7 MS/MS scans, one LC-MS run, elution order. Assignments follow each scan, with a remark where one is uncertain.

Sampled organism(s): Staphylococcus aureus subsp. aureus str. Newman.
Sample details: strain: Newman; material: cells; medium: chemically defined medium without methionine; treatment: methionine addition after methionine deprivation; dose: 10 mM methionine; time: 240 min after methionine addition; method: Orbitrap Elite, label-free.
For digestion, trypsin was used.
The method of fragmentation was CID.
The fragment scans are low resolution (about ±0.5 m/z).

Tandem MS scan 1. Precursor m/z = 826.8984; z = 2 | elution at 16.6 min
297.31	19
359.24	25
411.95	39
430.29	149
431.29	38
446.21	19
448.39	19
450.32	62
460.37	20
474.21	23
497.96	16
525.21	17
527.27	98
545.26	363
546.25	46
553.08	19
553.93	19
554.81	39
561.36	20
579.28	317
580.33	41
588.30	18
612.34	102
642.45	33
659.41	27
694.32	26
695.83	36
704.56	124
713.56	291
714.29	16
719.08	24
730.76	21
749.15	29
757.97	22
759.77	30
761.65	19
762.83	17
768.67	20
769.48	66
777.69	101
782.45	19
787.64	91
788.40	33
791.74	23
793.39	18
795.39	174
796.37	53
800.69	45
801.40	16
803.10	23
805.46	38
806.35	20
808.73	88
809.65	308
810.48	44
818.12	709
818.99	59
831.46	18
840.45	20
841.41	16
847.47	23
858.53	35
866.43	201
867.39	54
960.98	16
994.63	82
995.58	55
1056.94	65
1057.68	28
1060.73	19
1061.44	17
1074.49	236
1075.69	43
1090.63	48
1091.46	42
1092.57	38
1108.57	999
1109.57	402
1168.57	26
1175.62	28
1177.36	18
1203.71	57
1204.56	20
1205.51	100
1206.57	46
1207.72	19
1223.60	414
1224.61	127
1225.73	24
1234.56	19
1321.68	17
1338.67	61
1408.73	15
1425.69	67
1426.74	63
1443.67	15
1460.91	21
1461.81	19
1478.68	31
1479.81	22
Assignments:
y3 450.32
y4 579.28
y5 694.32
y6 795.39
y7 866.43
y8 994.63
y9 1108.57
y9 2+ 554.81
y10 1223.60
y10 2+ 612.34
y11 1338.67
y12 1425.69
y12 2+ 713.56
y13 2+ 777.69
b4 430.29
b5 545.26
b6 659.41
b8 858.53
b10 1074.49
b11 1203.71
b13 1478.68
y9-H2O 1090.63
y10-H2O 1205.51
y12-H2O 2+ 704.56
b5-H2O 527.27
b7-H2O 769.48
b8-H2O 840.45
a11 1175.62
p-H2O 2+ 818.12
b4 iso1 431.29
b5 iso1 546.25
y4 iso1 580.33
y6 iso1 796.37
y7 iso1 867.39
y8 iso1 995.58
y9 iso1 1109.57
b11 iso1 1204.56
y10 iso1 1224.61
y12 iso1 1426.74
b13 iso1 1479.81
Sequence: VKSDN(deam)NKATDEFQR, 98%
Mods: deamidation on N5
Calculated monoisotopic mass: 1651.7802 Da
Intensity explained: 76%
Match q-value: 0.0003
Species: Staphylococcus aureus
Neutral mass: 1651.782 Da

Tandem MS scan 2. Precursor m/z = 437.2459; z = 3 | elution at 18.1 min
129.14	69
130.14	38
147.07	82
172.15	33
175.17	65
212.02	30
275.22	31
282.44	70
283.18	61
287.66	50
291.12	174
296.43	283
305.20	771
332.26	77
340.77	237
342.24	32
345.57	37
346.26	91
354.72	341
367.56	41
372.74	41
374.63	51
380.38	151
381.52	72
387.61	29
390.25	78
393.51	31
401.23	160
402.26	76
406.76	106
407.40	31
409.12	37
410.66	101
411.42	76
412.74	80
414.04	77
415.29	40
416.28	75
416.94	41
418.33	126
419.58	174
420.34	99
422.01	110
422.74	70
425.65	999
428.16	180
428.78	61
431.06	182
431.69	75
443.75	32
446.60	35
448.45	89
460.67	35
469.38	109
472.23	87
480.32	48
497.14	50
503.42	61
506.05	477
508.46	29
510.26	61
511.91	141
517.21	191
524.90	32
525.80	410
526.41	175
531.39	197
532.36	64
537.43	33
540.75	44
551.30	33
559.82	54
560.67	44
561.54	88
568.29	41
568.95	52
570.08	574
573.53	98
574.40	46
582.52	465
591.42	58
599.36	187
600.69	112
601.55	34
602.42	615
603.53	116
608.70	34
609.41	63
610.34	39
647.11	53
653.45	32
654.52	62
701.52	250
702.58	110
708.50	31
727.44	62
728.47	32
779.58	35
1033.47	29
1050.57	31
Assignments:
y1 147.07
y5 531.39
y6 602.42
y7 701.52
y8 2+ 448.45
y9 2+ 506.05
y10 2+ 570.08
y10 3+ 380.38
y11 3+ 418.33
b2 172.15
b5 609.41
b5 2+ 305.20
b6 708.50
b6 2+ 354.72
b9 2+ 469.38
b10 1050.57
b10 2+ 525.80
b11 2+ 582.52
b11-H2O 2+ 573.53
y5 iso1 532.36
y6 iso1 603.53
y7 iso1 702.58
Sequence: GNKDH(cam)VASALIK, 40%; alternatively GNKD(cam)HVASALIK, 25%; alternatively GNK(cam)DHVASALIK, 5%; alternatively anything else, 30%
Neutral mass: 1308.716 Da

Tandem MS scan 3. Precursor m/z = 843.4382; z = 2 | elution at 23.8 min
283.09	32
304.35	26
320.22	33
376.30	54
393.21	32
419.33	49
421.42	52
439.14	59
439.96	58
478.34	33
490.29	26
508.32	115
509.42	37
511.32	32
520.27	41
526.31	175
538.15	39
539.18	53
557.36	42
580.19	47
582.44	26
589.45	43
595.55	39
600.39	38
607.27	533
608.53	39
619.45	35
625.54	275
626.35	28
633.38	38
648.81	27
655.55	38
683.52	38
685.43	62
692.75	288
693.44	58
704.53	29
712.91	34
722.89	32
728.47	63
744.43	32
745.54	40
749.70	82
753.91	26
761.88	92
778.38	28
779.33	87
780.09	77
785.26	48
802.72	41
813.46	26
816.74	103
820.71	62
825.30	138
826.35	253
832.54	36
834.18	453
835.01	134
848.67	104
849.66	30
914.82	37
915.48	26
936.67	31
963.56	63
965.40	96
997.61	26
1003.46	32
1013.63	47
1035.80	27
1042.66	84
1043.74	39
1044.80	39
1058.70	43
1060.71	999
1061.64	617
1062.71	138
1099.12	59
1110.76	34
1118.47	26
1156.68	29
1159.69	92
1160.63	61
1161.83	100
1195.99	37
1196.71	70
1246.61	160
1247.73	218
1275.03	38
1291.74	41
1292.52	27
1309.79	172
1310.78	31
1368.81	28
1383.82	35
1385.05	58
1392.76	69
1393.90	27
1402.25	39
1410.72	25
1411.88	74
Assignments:
y3 376.30
y7 848.67
y8 963.56
y9 1060.71
y10 1159.69
y11 1246.61
y12 1383.82
y12 2+ 692.75
b5 526.31
b6 625.54
b9 997.61
b11 1196.71
b12 1309.79
b13 1410.72
y9-H2O 1042.66
b4-H2O 421.42
b5-H2O 508.32
b6-H2O 607.27
b7-H2O 704.53
b12-H2O 1291.74
b13-H2O 1392.76
p-H2O 2+ 834.18
b5-H2O iso1 509.42
b6 iso1 626.35
y7 iso1 849.66
y9 iso1 1061.64
y10 iso1 1160.63
b12 iso1 1310.78
Sequence: STLHSVPDC(cam)QAITKK picked at isotope +1, 99%
Mods: carbamidomethylation on C9
Calculated monoisotopic mass: 1683.8614 Da
Intensity explained: 55%
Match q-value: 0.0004
Species: Staphylococcus aureus
Neutral mass: 1684.862 Da (M+1 peak)

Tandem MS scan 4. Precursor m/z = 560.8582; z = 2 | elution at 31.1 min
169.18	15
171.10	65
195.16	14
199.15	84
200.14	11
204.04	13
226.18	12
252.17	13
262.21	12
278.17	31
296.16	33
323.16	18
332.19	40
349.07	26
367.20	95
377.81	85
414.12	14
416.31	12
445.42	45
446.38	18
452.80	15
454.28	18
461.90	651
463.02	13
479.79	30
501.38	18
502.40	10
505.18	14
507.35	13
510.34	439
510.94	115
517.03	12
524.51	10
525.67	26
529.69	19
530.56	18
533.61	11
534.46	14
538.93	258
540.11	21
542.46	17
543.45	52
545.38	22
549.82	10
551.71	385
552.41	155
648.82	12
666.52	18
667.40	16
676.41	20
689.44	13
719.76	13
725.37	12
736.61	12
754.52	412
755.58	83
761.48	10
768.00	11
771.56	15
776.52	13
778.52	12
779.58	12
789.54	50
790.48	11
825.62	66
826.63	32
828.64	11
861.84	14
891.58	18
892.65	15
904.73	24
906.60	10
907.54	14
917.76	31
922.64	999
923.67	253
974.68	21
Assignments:
y2 332.19
y3 445.42
y6 754.52
y6 2+ 377.81
y7 825.62
y8 922.64
y8 2+ 461.90
y9 2+ 510.34
b2 199.15
b3 296.16
b4 367.20
b7 676.41
b8 789.54
b9 974.68
b3-H2O 278.17
b6-H2O 545.38
a2 171.10
p-H2O 2+ 551.71
y3 iso1 446.38
y6 iso1 755.58
b8 iso1 790.48
y7 iso1 826.63
y8 iso1 923.67
Sequence: TPPAPVLLK(cam)K, 65%; alternatively TPPAPVLLKK(cam), 10%; alternatively anything else, 25%
Neutral mass: 1119.702 Da

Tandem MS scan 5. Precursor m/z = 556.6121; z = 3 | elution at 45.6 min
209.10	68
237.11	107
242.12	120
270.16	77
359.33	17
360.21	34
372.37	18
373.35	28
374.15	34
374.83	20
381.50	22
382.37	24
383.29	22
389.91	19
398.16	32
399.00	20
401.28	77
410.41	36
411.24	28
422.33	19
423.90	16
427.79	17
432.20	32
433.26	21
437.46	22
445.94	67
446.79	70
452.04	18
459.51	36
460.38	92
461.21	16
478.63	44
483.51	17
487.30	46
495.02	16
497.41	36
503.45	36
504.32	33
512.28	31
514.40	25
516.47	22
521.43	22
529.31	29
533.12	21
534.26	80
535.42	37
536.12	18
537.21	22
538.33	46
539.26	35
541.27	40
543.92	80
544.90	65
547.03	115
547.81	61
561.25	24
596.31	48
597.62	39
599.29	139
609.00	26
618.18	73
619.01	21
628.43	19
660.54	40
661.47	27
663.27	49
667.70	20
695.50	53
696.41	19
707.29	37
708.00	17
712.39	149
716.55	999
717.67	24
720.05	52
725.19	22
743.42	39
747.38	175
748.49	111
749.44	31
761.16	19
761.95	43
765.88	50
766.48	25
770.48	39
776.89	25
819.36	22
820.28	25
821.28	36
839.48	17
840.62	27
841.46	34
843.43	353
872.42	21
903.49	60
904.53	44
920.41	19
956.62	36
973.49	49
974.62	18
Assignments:
y3 398.16
y4 497.41
y6 743.42
y7 872.42
y8 973.49
y12 2+ 716.55
b2 237.11
b5 596.31
b6 695.50
b6 iso1 696.41
y8 iso1 974.62
Sequence: HVPVYVTEDMVGH(cam)K, 65%; alternatively HVPVYVTEDM(cam)VGHK, 5%; alternatively anything else, 30%
Neutral mass: 1666.814 Da

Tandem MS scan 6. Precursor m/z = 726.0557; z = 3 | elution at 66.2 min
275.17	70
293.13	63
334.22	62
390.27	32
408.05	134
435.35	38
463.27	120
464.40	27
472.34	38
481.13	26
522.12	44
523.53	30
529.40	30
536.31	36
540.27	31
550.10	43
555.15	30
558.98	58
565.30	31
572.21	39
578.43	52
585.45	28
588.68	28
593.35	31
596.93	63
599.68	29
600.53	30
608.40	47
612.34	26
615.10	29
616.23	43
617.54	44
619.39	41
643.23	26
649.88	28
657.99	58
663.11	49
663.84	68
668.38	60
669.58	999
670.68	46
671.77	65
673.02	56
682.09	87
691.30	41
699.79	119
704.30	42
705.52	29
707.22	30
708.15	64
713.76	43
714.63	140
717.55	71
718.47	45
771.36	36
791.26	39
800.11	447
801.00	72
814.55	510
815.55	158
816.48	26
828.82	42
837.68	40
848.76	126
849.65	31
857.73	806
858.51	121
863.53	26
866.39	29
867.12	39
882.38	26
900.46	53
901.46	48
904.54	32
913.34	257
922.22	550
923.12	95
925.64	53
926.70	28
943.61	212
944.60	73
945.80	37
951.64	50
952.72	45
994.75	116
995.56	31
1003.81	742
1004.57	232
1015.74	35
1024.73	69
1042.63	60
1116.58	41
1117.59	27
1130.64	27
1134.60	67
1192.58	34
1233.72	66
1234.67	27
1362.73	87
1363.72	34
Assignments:
y2 275.17
y3 390.27
y6 717.55
y7 814.55
y7 2+ 408.05
y8 943.61
y9 1042.63
y12 2+ 657.99
y15 2+ 800.11
y16 2+ 857.73
y17 2+ 922.22
y18 2+ 1003.81
y18 3+ 669.58
b3 334.22
b4 463.27
b11 1134.60
b12 1233.72
b13 1362.73
b13 2+ 682.09
y16-H2O 2+ 848.76
y18-H2O 2+ 994.75
b11-H2O 1116.58
b4 iso1 464.40
y7 iso1 815.55
y8 iso1 944.60
b12 iso1 1234.67
b13 iso1 1363.72
Sequence: GIYEN(deam)GKVNASVEPTLIDKK, 98%
Mods: deamidation on N5
Calculated monoisotopic mass: 2175.1423 Da
Intensity explained: 61%
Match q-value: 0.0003
Species: Staphylococcus aureus
Neutral mass: 2175.145 Da

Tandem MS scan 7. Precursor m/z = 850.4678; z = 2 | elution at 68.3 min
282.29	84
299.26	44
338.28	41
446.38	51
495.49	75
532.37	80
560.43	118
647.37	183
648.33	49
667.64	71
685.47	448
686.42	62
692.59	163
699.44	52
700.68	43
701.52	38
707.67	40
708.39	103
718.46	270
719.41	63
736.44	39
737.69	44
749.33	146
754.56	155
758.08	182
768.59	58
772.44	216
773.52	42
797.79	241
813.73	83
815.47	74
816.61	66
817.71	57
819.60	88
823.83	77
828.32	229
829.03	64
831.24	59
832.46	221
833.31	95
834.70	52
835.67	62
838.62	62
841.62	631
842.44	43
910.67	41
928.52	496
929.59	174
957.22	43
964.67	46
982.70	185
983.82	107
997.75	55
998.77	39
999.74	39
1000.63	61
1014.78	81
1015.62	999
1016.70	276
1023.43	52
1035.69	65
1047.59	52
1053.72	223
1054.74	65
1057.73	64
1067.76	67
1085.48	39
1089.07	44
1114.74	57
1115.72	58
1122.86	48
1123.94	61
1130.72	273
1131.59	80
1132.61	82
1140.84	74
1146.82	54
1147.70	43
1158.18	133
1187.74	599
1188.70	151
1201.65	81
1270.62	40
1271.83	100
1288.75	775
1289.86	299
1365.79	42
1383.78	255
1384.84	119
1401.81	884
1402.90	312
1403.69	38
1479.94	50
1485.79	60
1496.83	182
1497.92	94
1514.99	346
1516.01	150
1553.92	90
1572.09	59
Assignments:
y4 446.38
y5 560.43
y6 647.37
y7 718.46
y9 928.52
y10 1015.62
y11 1130.72
y12 1187.74
y13 1288.75
y14 1401.81
y15 1514.99
y15 2+ 758.08
b6 685.47
b7 772.44
b9 982.70
b10 1053.72
b11 1140.84
b13 1383.78
b14 1496.83
b15 1553.92
y9-H2O 910.67
y13-H2O 1270.62
b2-NH3 282.29
b4-H2O 495.49
b7-H2O 754.56
b9-H2O 964.67
b10-H2O 1035.69
b13-H2O 1365.79
b14-NH3 1479.94
b13 2+ or y14-H2O 2+ 692.59
p-H2O 2+ 841.62
y6 iso1 648.33
b6 iso1 686.42
y7 iso1 719.41
b7 iso1 773.52
y9 iso1 929.59
b9 iso1 983.82
y10 iso1 1016.70
b10 iso1 1054.74
y11 iso1 1131.59
y12 iso1 1188.70
y13 iso1 1289.86
b13 iso1 1384.84
y14 iso1 1402.90
b14 iso1 1497.92
y15 iso1 1516.01
Sequence: (cam)-KLLTGDSPLASNELGK, 70%; alternatively K(cam)LLTGDSPLASNELGK, 20%
Species: Staphylococcus aureus
Neutral mass: 1698.921 Da